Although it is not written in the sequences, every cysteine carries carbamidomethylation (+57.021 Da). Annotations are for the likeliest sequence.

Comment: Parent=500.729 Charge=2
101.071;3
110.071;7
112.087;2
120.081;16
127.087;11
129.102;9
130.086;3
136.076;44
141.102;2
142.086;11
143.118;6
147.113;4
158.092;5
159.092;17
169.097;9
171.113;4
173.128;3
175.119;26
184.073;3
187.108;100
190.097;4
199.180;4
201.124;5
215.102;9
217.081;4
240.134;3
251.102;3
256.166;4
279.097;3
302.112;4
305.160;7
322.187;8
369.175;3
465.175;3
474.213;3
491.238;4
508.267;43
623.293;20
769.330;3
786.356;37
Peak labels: y1+ (175.119); y2+ (322.187); y3+ (508.267); y4+ (623.293); y5+ (786.356); b2+ (215.102); y1-NH3+ (158.092); y2-NH3+ (305.160); y3-NH3+ (491.238); y5-NH3+ (769.330); a2+ (187.108); YD-CO internal (251.102); YD internal (279.097); DW internal (302.112); YDW internal (465.175); immonium R-NH3 (112.087); immonium F (120.081); immonium Y (136.076); immonium W (159.092)
Peptide call: DVYDWFR - very high
Modifications: none | Chemical formula: C48H61N11O13 | Calculated mass: 999.4450 Da | Explained intensity: 77% | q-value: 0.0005 | Species: Neurospora crassa | Measured neutral mass: 999.443 Da | Order taken from the database: D1-V2

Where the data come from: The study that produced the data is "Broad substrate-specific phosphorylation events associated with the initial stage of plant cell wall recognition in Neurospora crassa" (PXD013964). Derived from Neurospora crassa. Conditions of this sample: strain: FGSC 2489; genotype: wild type; medium: Vogel's salts, pre-grown on 2% sucrose; treatment: glucomannodextrins; dose: 2 mM; time: 2 minute. Digestion of the proteins employed trypsin. Run on Q Exactive.